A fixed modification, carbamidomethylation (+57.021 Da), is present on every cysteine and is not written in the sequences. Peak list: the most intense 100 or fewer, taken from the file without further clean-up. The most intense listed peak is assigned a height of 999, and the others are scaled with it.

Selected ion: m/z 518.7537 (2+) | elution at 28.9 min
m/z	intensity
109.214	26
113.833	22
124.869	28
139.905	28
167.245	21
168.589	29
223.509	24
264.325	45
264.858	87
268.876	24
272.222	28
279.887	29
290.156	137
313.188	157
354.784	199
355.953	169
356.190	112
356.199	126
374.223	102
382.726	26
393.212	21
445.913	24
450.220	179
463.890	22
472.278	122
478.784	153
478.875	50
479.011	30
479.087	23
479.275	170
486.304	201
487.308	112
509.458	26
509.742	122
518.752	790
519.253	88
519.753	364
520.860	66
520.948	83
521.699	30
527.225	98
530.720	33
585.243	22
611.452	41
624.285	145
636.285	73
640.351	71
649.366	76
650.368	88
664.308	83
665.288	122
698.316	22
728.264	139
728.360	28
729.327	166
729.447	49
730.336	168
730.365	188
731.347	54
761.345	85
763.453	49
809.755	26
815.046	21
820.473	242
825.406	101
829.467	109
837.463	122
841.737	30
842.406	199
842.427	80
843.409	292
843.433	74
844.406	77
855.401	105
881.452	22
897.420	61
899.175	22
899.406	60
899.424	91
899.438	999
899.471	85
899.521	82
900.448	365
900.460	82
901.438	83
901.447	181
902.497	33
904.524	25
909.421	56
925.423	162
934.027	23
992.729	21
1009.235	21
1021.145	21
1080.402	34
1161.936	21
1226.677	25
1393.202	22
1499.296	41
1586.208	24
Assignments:
mz,ion
486.304,y4
729.327,y5
842.427,y6
899.438,y7
450.220,y7(2+)
761.345,b6
356.190,y3-NH3
825.406,y6-NH3
290.156,b3-H2O
509.742,p-H2O(2+)
518.752,p(2+)
527.225,GLY[+79.9663]L internal
487.308,y4 13C
519.253,p(2+) 13C
843.433,y6 13C
900.448,y7 13C
901.447,y7 13C2
Proposed peptides:
1. HGLY[+79.9663]LPTR, firm, 98%
Mods: phosphorylation on Y4
Chemical formula: C44H70N13O14P
Precursor mass error: +2.5 ppm
Share of listed intensity explained: 39%
Bonds covered: 5 of 7
Organism: Homo sapiens

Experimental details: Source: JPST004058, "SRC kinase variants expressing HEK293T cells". This sample is of Homo sapiens origin. Recorded for this sample: strain: HEK293T; material: cell lysate; extract: TiO2 phosphopeptide enrichment. Protease for the digest: trypsin.